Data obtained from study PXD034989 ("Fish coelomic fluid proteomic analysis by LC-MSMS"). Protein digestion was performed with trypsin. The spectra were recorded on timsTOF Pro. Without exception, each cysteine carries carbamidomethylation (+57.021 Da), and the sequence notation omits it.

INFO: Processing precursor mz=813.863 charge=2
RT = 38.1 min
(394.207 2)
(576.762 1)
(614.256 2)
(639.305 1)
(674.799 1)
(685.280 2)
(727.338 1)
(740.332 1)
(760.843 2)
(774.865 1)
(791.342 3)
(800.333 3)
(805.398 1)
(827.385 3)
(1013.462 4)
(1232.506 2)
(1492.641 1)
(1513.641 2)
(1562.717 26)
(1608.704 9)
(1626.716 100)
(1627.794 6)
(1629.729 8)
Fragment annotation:
614.256,b5
639.305,y5
674.799,y11-18^2
800.333,b6
827.385,y7
1013.462,y8
1513.641,y12
1626.716,precursor
Candidates:
1. LM(ox)TDHWTSETFSR (highly likely)
PTMs: oxidation on M2 | Formula: C70H103N19O24S | Monoisotopic mass: 1625.7144 Da | Share of listed intensity explained: 64% | Protein match: Zona pellucida sperm-binding protein 3 (LOC116059683, A0A8C9XIF3) | Position in protein: 196-208 | Neutral mass: 1625.711 Da